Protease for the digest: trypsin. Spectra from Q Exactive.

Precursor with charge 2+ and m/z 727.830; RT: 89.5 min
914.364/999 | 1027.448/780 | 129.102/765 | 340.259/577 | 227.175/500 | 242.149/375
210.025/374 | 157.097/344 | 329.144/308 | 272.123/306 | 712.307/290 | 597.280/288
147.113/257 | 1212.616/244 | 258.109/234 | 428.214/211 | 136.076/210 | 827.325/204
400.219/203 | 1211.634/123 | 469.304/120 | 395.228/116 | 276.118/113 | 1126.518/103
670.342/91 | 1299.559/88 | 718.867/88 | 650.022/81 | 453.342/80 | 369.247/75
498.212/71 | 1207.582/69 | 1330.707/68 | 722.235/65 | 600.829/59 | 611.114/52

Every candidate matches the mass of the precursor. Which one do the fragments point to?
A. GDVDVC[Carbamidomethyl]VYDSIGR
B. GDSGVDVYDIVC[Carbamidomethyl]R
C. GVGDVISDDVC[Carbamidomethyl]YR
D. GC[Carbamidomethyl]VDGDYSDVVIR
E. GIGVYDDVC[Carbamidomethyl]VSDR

Candidate C. Count the b and y ions that match: 1 for A, 0 for B, 10 for C, 0 for D and 0 for E.

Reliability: confident
Fragment assignments:
129.102	a2
136.076	imm(Y)
157.097	b2
272.123	int(VGD)
329.144	b4
400.219	a5
428.214	b5
498.212	y3
597.280	y4
712.307	y5
827.325	y6
914.364	y7
1027.448	y8
1126.518	y9